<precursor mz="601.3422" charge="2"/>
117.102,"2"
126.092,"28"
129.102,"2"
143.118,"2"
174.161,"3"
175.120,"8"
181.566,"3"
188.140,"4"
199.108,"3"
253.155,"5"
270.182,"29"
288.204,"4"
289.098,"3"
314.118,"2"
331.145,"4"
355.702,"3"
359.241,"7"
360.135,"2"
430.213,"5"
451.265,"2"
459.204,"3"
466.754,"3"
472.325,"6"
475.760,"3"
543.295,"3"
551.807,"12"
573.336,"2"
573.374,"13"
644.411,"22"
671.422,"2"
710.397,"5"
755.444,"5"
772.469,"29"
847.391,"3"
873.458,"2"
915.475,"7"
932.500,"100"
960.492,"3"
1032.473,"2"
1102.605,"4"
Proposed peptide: VK(ac)C(cam)QATLALR [99%]
Theoretical neutral mass: 1200.6649 Da
Mass error: +4.1 ppm
Backbone bonds with an ion: 9 of 9
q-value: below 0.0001
From protein: Vacuolar protein 8 (VAC8, P39968)
Protein positions: 267-276
Measured neutral mass: 1200.670 Da
Stretches of unproven order: none
Identified fragments:
117.102,"2" ?
126.092,"28" K(ac)-NH3 immonium
129.102,"2" ?
143.118,"2" K(ac) immonium
174.161,"3" ?
175.120,"8" y(1)
181.566,"3" ?
188.140,"4" ?
199.108,"3" ?
253.155,"5" b(2)-NH3
270.182,"29" b(2)
288.204,"4" y(2)
289.098,"3" internal-C(cam)Q
314.118,"2" ?
331.145,"4" internal-K(ac)C(cam)
355.702,"3" ?
359.241,"7" y(3)
360.135,"2" internal-C(cam)QA
430.213,"5" b(3)
451.265,"2" ?
459.204,"3" internal-K(ac)C(cam)Q
466.754,"3" y(8)++
472.325,"6" y(4)
475.760,"3" ?
543.295,"3" y(9)-NH3++
551.807,"12" y(9)++
573.336,"2" ?
573.374,"13" y(5)
644.411,"22" y(6)
671.422,"2" ?
710.397,"5" ?
755.444,"5" y(7)-NH3
772.469,"29" y(7)
847.391,"3" ?
873.458,"2" ?
915.475,"7" y(8)-NH3
932.500,"100" y(8)
960.492,"3" ?
1032.473,"2" ?
1102.605,"4" y(9)

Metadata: Source organism: Saccharomyces cerevisiae. The study measures how much alanine is wrongly incorporated into yeast proteins when cells express one of 57 alanine tRNAs with altered anticodons. Each strain carries a single-copy plasmid with one tRNA variant under doxycycline induction, and the proteome is analysed by LC-MS/MS to detect substitutions of the codon-specified amino acid by alanine. Proteolytic enzyme: trypsin. Fragment spectra were generated by HCD and measured on Orbitrap Eclipse.